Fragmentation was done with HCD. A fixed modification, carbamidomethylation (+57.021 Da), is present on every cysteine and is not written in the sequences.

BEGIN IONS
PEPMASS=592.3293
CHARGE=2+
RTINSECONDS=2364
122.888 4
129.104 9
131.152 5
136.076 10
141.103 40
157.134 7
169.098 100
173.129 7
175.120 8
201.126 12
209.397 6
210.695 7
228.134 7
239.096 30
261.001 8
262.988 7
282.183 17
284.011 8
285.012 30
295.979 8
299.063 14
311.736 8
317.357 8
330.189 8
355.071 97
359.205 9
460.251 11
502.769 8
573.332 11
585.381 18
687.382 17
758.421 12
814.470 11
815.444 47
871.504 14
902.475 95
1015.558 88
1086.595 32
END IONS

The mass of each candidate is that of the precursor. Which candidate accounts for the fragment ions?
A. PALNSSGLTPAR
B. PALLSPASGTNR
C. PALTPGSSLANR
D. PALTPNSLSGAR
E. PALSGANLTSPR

Chosen: E (PALSGANLTSPR).

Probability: 99%
Fragment assignments: [(175.120, "y1 +R"), (359.205, "y3 +SP"), (460.251, "y4 +T"), (687.382, "y6 +NL"), (758.421, "y7 +A"), (815.444, "y8 +G"), (902.475, "y9 +S"), (1015.558, "y10 +L"), (1086.595, "y11 +A"), (169.098, "b2 +PA"), (282.183, "b3 +L"), (141.103, "a2"), (173.129, "internal LS-CO"), (201.126, "internal LS"), (228.134, "internal NL")]